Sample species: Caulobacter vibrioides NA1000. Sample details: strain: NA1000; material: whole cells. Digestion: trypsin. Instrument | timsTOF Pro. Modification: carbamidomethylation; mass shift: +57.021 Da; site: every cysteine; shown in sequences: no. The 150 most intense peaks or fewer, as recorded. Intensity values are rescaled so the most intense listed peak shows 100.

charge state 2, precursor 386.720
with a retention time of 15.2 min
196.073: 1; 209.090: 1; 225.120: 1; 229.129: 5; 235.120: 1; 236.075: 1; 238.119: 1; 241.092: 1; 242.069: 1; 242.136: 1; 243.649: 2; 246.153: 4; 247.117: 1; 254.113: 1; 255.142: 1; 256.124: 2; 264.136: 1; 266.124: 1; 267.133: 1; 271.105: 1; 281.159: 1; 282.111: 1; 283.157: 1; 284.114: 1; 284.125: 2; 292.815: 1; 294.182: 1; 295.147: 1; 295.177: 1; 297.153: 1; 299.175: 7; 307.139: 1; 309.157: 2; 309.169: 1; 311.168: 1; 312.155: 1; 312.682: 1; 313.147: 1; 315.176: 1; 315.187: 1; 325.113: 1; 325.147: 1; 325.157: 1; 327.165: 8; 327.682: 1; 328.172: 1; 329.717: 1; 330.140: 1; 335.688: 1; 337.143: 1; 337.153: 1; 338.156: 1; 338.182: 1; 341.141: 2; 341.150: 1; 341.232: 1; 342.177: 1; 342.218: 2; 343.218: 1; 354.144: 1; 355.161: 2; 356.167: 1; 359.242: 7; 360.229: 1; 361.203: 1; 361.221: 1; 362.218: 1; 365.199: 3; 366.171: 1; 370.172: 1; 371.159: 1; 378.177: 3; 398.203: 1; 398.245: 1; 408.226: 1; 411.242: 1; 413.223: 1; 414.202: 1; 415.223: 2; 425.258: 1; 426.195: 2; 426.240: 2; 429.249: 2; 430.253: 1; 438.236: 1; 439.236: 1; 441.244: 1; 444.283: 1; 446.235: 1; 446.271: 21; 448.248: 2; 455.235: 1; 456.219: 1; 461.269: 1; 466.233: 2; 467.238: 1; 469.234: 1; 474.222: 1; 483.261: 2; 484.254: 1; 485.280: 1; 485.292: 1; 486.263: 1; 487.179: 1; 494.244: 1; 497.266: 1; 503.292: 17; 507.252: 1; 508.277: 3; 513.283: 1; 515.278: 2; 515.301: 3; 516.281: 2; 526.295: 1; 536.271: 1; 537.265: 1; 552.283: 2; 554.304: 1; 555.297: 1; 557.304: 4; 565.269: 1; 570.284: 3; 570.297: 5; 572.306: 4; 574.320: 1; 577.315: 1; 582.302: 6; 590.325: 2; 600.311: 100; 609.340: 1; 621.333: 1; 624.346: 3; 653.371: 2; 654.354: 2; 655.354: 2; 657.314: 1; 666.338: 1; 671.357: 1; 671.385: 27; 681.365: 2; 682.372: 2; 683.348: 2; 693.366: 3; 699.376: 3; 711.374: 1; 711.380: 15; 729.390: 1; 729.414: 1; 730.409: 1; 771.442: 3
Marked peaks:
- y2+, 246.153
- y3+, 359.242
- y4+, 446.271
- b4+, 327.165
- b5+, 414.202
- y2-NH3+, 229.129
- y3-NH3+, 342.218
- y4-NH3+, 429.249
- y5-H2O+, 515.301
- b4-H2O+, 309.157
- y3-NH3+ iso1, 343.218
- y4-NH3+ iso1, 430.253
Matches:
1. APASSLAR | 80%
Neutral mass: 771.425 Da